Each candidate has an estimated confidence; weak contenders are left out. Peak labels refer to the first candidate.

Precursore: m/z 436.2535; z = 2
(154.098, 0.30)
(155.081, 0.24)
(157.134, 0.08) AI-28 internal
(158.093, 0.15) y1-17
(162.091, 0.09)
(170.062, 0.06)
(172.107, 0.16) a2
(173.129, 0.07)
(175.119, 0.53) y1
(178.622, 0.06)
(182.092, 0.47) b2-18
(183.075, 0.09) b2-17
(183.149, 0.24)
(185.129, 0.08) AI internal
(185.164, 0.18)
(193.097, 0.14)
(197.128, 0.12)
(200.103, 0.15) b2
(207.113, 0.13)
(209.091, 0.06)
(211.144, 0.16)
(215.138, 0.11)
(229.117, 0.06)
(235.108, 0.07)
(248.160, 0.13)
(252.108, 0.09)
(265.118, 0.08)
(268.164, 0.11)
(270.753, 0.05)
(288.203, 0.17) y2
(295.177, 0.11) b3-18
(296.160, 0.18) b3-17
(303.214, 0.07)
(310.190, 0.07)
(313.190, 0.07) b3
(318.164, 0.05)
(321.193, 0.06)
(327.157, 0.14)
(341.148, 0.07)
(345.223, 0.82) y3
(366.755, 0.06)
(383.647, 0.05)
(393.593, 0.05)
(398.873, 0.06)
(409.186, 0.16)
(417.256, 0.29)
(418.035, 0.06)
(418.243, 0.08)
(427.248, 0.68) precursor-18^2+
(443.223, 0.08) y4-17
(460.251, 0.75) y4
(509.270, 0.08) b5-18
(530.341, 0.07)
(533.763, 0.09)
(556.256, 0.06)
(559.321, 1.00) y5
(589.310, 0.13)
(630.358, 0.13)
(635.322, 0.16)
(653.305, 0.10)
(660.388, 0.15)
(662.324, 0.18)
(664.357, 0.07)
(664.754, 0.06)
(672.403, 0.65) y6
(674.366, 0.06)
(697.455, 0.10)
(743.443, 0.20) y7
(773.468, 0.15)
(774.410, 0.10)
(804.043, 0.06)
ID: QAIVDGLR
Conf.: 99%
Alternatives: none in contention
Formula: C37H66N12O12
Error: +0.2 ppm
Explained intensity: 54%
Bond coverage: 7 of 7
Neutral mass: 870.492 Da
Residues the ladder does not order: none

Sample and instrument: Species of origin: Nicotiana benthamiana. Sample details: material: leaf; treatment: biotin labelling; extract: streptavidin enrichment of biotinylated proteins. Digestion: trypsin. The peptide ions were fragmented by HCD; the mass spectrometer was Q Exactive.